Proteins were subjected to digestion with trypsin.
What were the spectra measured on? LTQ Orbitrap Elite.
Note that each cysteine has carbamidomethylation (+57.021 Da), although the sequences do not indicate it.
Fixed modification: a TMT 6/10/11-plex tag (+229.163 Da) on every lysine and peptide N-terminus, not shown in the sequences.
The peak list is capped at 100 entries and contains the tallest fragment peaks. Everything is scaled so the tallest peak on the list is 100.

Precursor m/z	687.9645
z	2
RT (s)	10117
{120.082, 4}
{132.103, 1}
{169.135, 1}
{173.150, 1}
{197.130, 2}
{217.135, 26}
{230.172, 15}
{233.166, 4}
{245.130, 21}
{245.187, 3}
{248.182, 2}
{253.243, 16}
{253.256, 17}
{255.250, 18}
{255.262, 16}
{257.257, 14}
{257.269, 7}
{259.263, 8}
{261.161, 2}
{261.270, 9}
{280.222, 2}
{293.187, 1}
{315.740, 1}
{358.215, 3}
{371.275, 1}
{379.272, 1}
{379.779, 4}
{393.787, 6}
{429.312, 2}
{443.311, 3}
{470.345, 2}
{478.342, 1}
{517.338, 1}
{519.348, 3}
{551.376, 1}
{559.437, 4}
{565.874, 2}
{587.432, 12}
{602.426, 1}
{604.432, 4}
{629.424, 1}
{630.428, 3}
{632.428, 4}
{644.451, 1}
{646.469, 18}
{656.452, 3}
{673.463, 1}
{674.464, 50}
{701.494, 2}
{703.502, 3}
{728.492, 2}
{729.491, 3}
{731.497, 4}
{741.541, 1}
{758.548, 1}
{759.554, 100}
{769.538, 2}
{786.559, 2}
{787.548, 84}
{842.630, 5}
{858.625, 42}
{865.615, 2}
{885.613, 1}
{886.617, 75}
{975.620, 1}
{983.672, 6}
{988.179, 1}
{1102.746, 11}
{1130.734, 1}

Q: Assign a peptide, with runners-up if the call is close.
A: KSIVPFLL (99%)

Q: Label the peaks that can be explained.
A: 132.103 (y1); 245.187 (y2); 587.432 (b1); 674.464 (b2); 787.548 (b3); 886.617 (b4); 983.672 (b5); 1130.734 (b6); 565.874 (b6^2+); 656.452 (b2-H2O); 769.538 (b3-H2O); 559.437 (a1); 646.469 (a2); 759.554 (a3); 858.625 (a4); 1102.746 (a6); 169.135 (internal VP-CO); 197.130 (internal VP); 217.135 (internal PF-CO); 233.166 (internal FL-CO); 245.130 (internal PF); 261.161 (internal FL); 358.215 (internal PFL); 120.082 (imm(F)); 230.172 (whole tag)